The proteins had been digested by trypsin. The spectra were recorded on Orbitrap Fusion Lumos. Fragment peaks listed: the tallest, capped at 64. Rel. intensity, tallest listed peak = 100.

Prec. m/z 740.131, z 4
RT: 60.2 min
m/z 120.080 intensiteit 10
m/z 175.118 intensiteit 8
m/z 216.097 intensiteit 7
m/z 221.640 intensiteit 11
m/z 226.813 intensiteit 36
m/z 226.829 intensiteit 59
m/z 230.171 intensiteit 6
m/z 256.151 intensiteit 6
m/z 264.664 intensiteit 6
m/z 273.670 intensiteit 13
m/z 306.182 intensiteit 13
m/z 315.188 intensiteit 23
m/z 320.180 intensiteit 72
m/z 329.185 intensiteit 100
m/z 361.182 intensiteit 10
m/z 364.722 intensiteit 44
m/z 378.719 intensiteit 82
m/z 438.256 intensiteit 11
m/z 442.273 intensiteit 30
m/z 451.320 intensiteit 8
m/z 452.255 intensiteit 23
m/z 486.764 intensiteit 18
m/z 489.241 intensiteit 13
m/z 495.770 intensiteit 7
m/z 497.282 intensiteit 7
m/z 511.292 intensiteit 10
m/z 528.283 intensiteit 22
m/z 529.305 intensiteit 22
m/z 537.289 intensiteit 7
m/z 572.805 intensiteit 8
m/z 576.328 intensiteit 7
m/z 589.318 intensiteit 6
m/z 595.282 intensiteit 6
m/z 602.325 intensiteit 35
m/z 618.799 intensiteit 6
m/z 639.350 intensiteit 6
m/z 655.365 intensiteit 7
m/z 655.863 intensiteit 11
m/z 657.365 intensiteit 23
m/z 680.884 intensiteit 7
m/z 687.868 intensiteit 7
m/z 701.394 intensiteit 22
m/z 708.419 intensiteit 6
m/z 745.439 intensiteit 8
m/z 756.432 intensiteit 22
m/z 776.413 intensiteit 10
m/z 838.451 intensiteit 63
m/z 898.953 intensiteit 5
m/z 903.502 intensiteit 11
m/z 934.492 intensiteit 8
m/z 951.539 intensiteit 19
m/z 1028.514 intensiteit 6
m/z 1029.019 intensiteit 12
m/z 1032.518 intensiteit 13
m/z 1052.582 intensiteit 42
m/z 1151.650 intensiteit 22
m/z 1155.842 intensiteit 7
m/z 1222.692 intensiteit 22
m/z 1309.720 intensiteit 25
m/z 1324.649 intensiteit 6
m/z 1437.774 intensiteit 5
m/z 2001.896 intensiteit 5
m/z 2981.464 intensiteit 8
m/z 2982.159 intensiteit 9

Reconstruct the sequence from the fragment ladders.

The precursor at m/z 740.131 with charge 4+ has a neutral mass of 2956.495 Da.

Reading the y ions from the C-terminus, with water plus a proton (19.018) as the start:
y1 175.118: +156.100 = R
y ion 361.182: +186.064 = a gap consistent with W, or A + D, or E + G
y ion 489.241: +128.059 = Q
y ion 602.325: +113.084 = L/I
y ion 701.394: +99.069 = V
y ion 838.451: +137.057 = H
y ion 951.539: +113.088 = L/I
y ion 1052.582: +101.043 = T
y ion 1151.650: +99.068 = V
y ion 1222.692: +71.042 = A
y ion 1309.720: +87.028 = S
y ion 1437.774: +128.054 = Q
MH+ minus the last y ion: 1519.73 = an open gap

The b ions, taken from the N-terminus, build up from a proton (1.007):
b1 442.273: +441.266 = H with the terminal +304.21
b2 529.305: +87.032 = S
b3 657.365: +128.060 = Q
b4 756.432: +99.067 = V
b5 903.502: +147.070 = F

Given the precursor mass, the b ion at 903.502 and the y ion at 1437.774 break bonds that are 617.23 apart: an open gap

Partial sequence: (tmtpro)-HSQVF[617.23 Da]QSAVTLHVLQ[186.064 Da]R. L is written for L/I.

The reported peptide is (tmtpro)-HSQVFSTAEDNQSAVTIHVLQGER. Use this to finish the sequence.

- STAEDN: calculated 617.229, observed 617.23
- GE: calculated 186.064, observed 186.064
Total: 2956.496 Da calculated, 2956.495 Da from the precursor.

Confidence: high, 99%
Peak identities:
  120.080 Imm-F
  175.118 y1
  216.097 internal SQ
  221.640 b1++
  256.151 b2-H2O++
  320.180 b3-H2O++
  329.185 b3++
  361.182 y3
  378.719 b4++
  442.273 b1
  452.255 b5++
  486.764 b6-H2O++
  489.241 y4
  495.770 b6++
  511.292 b2-H2O
  529.305 b2
  537.289 b7-H2O++
  572.805 b8-H2O++
  576.328 y10++
  602.325 y5
  639.350 b3-H2O
  655.365 y12++
  655.863 y12++ M+1
  657.365 b3
  701.394 y6
  756.432 b4
  776.413 y14++
  838.451 y7
  903.502 b5
  951.539 y8
  1052.582 y9
  1151.650 y10
  1222.692 y11
  1309.720 y12
  1437.774 y13